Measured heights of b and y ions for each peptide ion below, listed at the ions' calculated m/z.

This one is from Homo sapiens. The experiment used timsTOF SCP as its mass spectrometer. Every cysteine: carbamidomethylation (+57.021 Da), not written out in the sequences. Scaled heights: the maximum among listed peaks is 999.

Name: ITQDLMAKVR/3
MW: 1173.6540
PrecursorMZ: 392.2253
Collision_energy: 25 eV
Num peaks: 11
274.187 460 y2
402.282 756 y3
416.739 791 y7++
458.225 452 b4
473.319 999 y4
480.768 895 y8++
531.292 678 y9++
604.360 739 y5
717.444 903 y6
832.471 903 y7
960.530 269 y8

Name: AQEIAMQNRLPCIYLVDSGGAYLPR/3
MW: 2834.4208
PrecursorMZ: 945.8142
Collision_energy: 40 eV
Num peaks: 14
272.172 214 y2
329.146 581 b3
442.230 540 b4
513.267 805 b5
548.319 347 y4
574.309 846 y11++
578.301 999 b10++
619.356 275 y5
644.307 469 b6
733.399 550 y7
840.924 387 y15++
901.458 398 b15++
935.458 245 y9
1147.611 204 y11

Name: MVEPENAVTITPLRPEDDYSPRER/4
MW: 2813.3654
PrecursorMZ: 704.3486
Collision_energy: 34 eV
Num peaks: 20
231.116 786 b2
304.162 622 y2
360.159 999 b3
404.209 925 y6++
457.212 459 b4
461.723 729 y7++
519.236 778 y8++
557.315 352 y4
586.254 385 b5
632.284 303 y10++
644.347 295 y5
700.297 180 b6
807.411 246 y6
815.403 442 y13++
865.926 459 y14++
922.438 491 y7
922.469 598 y15++
972.992 696 y16++
1115.067 475 y19++
1166.507 229 y9

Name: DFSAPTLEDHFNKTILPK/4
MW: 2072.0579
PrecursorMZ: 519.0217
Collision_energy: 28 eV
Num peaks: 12
244.166 999 y2
263.103 509 b2
350.135 500 b3
357.250 782 y3
549.327 716 y9++
571.381 594 y5
606.840 443 y10++
671.362 659 y11++
778.428 377 y13++
813.519 471 y7
826.954 631 y14++
1212.674 575 y10

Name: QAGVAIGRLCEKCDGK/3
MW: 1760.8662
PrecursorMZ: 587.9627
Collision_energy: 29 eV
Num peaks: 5
611.787 999 y10++
668.329 999 y11++
703.848 565 y12++
753.382 710 y13++
781.893 907 y14++

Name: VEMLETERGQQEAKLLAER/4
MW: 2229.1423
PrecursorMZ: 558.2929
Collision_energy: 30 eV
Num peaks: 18
229.118 159 b2
304.162 595 y2
360.159 365 b3
365.235 959 y6++
375.199 380 y3
400.753 999 y7++
473.243 721 b4
488.283 357 y4
587.282 190 b10++
601.367 301 y5
699.894 531 y12++
729.462 484 y6
764.416 309 y13++
800.499 206 y7
814.939 95 y14++
879.461 444 y15++
936.003 444 y16++
1185.659 579 y10

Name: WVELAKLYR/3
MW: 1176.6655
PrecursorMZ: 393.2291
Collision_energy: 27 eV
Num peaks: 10
290.184 387 y4++
338.182 549 y2
382.245 891 y6++
446.766 774 y7++
451.266 513 y3
496.300 738 y8++
579.361 180 y4
650.398 999 y5
763.482 486 y6
892.525 198 y7

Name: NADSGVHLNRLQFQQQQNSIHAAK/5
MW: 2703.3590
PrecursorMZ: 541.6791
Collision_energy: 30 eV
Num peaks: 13
289.187 999 y3
388.146 455 b4
426.246 910 y4
539.330 524 y5
589.307 435 b11++
626.362 732 y6
700.357 781 y12++
740.405 692 y7
764.387 613 y13++
790.900 653 b14++
794.379 603 b8
868.464 722 y8
1012.543 435 y17++

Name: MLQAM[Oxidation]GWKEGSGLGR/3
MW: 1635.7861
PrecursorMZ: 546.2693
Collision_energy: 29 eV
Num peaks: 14
245.132 651 b2
373.190 403 b3
402.222 565 y8++
444.228 511 b4
489.278 294 y5
523.773 999 y10++
546.299 612 y6
597.290 581 y11++
632.809 929 y12++
675.342 960 y7
696.838 596 y13++
753.380 565 y14++
803.437 426 y8
962.459 256 b8

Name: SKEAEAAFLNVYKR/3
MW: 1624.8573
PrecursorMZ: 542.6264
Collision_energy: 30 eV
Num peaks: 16
216.134 561 b2
303.214 150 y2
340.198 548 y5++
466.277 600 y3
470.274 646 y7++
505.793 607 y8++
531.267 281 b10++
545.257 758 b5
565.346 183 y4
616.294 176 b6
641.351 372 y11++
679.389 999 y5
792.473 640 y6
834.399 346 b8
939.541 65 y7
1010.578 522 y8

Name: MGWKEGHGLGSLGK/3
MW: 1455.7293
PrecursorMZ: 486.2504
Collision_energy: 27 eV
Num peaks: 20
317.218 797 y3
375.149 466 b3
384.722 999 y8++
404.250 351 y4
413.233 412 y9++
442.198 472 b8++
461.272 364 y5
503.243 175 b4
541.801 466 y11++
574.356 182 y6
631.377 661 y7
632.286 405 b5
634.841 371 y12++
655.819 526 b13++
663.352 702 y13++
689.308 67 b6
768.436 149 y8
825.458 263 y9
826.366 506 b7
954.500 513 y10

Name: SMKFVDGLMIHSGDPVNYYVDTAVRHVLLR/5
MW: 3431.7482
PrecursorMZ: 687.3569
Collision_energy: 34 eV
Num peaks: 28
297.159 266 b5++
347.175 202 b3
397.261 420 y6++
401.287 330 y3
446.796 457 y7++
482.314 377 y8++
494.243 462 b4
500.355 229 y4
532.838 999 y9++
561.788 330 b10++
590.352 361 y10++
593.312 197 b5
630.317 399 b11++
637.414 271 y5
639.886 526 y11++
702.344 478 b13++
708.339 207 b6
721.417 670 y12++
759.858 510 b14++
765.360 287 b7
802.949 244 y13++
808.384 303 b15++
857.918 430 b16++
859.970 239 y14++
878.444 223 b8
892.584 48 y7
914.940 197 b17++
1122.569 112 b10

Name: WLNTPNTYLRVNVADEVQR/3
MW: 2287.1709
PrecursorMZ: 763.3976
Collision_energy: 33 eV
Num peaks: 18
300.171 515 b2
402.246 83 y3
414.214 764 b3
515.261 492 b4
515.270 242 y9++
531.289 462 y4
646.315 553 y5
679.864 363 b11++
717.353 333 y6
731.394 462 y12++
781.918 689 y13++
838.939 356 y14++
879.452 333 b15++
887.466 999 y15++
937.990 741 y16++
995.011 500 y17++
1051.553 477 y18++
1057.537 265 b18++

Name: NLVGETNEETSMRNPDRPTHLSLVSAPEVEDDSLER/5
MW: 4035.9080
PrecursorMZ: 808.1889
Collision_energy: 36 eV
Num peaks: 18
228.134 121 b2
304.162 118 y2
327.203 516 b3
417.246 169 y3
504.278 433 y4
513.267 239 b5
594.773 999 y10++
614.314 191 b6
619.305 280 y5
630.291 140 y11++
673.807 175 y12++
728.357 73 b7
734.332 576 y6
863.374 248 y7
962.443 465 y8
1091.485 191 y9
1188.538 140 y10
1240.085 172 b22++